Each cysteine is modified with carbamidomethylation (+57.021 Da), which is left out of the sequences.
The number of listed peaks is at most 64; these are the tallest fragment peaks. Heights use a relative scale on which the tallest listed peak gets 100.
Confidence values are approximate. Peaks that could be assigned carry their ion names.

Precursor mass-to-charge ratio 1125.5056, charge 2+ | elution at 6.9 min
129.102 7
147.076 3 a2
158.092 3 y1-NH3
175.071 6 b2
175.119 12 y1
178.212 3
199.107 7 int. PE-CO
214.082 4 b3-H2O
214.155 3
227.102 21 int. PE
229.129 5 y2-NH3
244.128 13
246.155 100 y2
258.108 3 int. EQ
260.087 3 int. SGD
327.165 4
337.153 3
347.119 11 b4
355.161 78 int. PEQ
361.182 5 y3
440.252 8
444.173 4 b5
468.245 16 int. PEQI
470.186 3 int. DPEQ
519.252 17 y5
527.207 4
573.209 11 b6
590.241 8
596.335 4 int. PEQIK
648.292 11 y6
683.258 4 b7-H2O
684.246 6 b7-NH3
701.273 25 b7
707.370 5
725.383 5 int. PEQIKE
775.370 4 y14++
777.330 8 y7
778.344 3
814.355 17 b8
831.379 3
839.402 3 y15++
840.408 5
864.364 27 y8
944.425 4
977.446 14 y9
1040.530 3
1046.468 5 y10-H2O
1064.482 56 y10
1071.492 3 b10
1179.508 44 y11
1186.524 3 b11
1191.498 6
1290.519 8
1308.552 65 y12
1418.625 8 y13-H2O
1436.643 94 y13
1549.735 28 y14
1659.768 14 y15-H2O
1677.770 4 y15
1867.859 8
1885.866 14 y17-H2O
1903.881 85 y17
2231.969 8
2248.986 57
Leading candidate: SSGDPEQIKEDSLSEESADAR (99%)
Formula: C89H144N26O42 | Calculated mass: 2248.9931 Da | Bonds covered: 17 of 20 | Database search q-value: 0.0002 | Observed mass: 2248.997 Da | Residues whose order the peaks leave open: G3-D4, S17-A18

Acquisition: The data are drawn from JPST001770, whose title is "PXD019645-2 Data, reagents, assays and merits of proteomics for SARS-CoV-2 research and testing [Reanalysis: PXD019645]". Enzyme: trypsin. Mass spectrometer used: Orbitrap Fusion Lumos.